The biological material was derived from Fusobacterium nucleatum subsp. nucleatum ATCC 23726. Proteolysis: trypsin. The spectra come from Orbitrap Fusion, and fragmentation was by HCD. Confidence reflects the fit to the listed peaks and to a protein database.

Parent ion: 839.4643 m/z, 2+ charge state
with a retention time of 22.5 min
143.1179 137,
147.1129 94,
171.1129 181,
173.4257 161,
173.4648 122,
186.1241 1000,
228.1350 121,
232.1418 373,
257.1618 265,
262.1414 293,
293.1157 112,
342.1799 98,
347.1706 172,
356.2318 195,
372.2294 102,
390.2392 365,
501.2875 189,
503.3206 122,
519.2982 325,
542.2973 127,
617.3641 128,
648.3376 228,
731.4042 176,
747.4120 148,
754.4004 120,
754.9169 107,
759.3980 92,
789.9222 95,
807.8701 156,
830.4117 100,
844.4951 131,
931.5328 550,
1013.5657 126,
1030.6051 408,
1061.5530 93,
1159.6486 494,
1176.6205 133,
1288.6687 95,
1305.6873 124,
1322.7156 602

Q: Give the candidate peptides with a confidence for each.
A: VAGKYEVSLNNIKDK
ID confidence: 99%

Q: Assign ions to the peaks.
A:
186.1241  int(GK)
1322.7156  y11
931.5328  y8
1159.6486  y10
1030.6051  y9
390.2392  y3
519.2982  b5
262.1414  y2
257.1618  int(AGK)
648.3376  b6
356.2318  b4
501.2875  b5-H2O
171.1129  b2
731.4042  y6
747.4120  b7
143.1179  a2
844.4951  y7
617.3641  y5
1013.5657  y9-NH3
1305.6873  y11-NH3
503.3206  y4
228.1350  b3
754.4004  y13²⁺
293.1157  int(YE)
372.2294  y3-H2O
342.1799  int(LNN)
1288.6687  b12
789.9222  y14²⁺
147.1129  y1
1061.5530  b10

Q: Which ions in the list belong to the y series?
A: y1, y2, y3, y4, y5, y6, y7, y8, y9, y10, y11, y13 and y14.

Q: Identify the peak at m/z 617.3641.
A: m/z 617.3641, ion y5, the last 5 residues (NIKDK), charge 1+.

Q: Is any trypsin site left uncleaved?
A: 2, C-terminal to K4 and K13.

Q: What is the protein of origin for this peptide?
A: Fe(3+) ions import ATP-binding protein FbpC (fbpC, Q8RGC8), residues 252 to 266.